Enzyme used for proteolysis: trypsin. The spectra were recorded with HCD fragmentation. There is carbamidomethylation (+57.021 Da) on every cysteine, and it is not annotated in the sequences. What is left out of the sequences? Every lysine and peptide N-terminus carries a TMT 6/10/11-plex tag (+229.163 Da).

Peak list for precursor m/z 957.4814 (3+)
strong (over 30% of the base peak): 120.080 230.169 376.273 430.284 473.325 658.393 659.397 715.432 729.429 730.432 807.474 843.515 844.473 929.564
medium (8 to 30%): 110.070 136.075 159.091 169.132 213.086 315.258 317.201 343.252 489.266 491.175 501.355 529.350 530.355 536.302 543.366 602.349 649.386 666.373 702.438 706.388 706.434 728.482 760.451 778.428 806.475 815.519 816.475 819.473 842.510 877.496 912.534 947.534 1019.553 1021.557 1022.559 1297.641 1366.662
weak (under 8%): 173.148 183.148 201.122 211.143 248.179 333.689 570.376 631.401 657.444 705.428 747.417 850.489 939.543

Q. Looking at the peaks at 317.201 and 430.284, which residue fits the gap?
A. The step is 113.083; leucine or isoleucine (L/I) has residue mass 113.084 and matches it.

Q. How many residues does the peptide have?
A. The peptide is 20 residues long.

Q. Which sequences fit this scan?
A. SLIYTPDYDSFSLDTYTWPK 0.99

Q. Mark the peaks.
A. {"immonium F": 120.080, "immonium Y": 136.075, "immonium W": 159.091, "intact tag": 230.169, "b1+": 317.201, "y1+": 376.273, "b2+": 430.284, "y2+": 473.325, "int(PDYD)": 491.175, "b3+": 543.366, "y3+": 659.397, "b4+": 706.434, "y4+": 760.451, "b5+": 807.474, "b7+": 1019.553, "b9+": 1297.641, "b10-H2O+": 1366.662}

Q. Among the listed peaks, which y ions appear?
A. y1, y2, y3 and y4.